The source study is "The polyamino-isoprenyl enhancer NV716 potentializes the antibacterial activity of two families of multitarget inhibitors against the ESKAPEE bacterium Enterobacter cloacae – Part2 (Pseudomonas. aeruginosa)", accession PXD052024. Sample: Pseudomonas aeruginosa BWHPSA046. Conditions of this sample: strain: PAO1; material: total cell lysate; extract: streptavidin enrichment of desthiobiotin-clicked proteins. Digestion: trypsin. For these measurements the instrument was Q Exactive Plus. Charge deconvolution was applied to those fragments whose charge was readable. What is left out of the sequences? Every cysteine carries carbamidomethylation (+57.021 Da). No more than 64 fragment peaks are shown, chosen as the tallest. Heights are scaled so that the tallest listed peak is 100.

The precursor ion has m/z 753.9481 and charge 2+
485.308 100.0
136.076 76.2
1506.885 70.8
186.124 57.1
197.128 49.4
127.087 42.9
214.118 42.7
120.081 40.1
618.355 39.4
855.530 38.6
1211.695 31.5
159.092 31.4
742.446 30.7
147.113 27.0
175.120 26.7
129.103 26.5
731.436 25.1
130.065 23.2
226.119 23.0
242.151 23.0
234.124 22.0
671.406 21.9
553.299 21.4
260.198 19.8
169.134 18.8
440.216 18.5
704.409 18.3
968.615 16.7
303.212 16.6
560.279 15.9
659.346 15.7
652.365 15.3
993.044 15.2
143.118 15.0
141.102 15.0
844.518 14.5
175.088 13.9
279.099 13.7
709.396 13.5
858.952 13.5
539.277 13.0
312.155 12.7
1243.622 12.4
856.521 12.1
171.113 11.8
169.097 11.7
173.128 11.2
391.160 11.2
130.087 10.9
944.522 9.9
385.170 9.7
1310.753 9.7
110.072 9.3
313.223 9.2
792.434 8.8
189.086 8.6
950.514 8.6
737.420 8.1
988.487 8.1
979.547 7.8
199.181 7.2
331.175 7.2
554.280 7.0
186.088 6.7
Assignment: VPVDQLLASVPQLK - 99%
Elemental formula: C69H119N17O20; Monoisotopic mass: 1505.8817 Da; Precursor error: -0.1 ppm; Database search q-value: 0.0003; Precursor neutral mass: 1505.882 Da; Order not shown by the fragments: D4-Q5, S9-V10, P11-Q12
Peak identities:
129.10,y(1)-18
130.09,y(1)-17
147.11,y(1)
169.13,a(2)
197.13,b(2)
260.20,y(2)
312.16,PVD internal
440.22,PVDQ internal
485.31,y(4)
539.28,b(5)
553.30,PVDQL internal
652.37,b(6)
671.41,y(6)
704.41,y(13)(2+)
742.45,y(7)
855.53,y(8)
968.62,y(9)
1211.70,y(11)
1310.75,y(12)
1506.89,precursor